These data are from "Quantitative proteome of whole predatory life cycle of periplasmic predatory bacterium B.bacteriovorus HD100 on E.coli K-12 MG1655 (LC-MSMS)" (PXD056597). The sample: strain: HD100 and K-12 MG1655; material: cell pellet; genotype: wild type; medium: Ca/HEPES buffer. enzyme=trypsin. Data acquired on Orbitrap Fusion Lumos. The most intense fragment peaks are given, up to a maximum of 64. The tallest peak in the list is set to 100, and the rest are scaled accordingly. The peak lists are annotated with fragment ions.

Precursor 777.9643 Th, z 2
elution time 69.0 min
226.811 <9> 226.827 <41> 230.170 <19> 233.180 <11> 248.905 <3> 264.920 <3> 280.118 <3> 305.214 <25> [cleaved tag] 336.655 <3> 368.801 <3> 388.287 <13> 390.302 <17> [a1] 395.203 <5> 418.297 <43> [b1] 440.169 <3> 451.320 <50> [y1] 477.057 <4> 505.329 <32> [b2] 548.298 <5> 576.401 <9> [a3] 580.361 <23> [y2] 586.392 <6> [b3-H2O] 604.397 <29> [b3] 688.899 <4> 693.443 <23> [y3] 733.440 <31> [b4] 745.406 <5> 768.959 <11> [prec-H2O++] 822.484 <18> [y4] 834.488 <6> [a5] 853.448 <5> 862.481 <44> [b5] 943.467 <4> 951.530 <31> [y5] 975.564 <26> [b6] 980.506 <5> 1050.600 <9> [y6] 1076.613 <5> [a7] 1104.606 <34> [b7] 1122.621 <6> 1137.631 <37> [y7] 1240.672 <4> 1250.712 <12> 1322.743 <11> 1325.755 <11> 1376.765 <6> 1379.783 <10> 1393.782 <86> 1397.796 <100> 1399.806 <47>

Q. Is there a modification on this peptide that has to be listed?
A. Yes. What should be reported: a TMTpro tag on the N-terminus and a TMTpro tag on K8.

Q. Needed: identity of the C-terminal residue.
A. That is lysine (K).

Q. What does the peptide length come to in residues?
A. A total of 8 residues.

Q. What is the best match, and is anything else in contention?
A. [TMTpro]-LSVEELEK[TMTpro] [confident]

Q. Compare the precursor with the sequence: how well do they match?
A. Error in ppm: -1.4 (calculated m/z 777.9654).

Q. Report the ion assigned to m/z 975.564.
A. m/z 975.564 is identified as b6, representing the first 6 residues (LSVEEL), charge 1+.

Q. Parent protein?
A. Low specificity L-threonine aldolase protein (lta, Q6MM36), residues 113 to 120.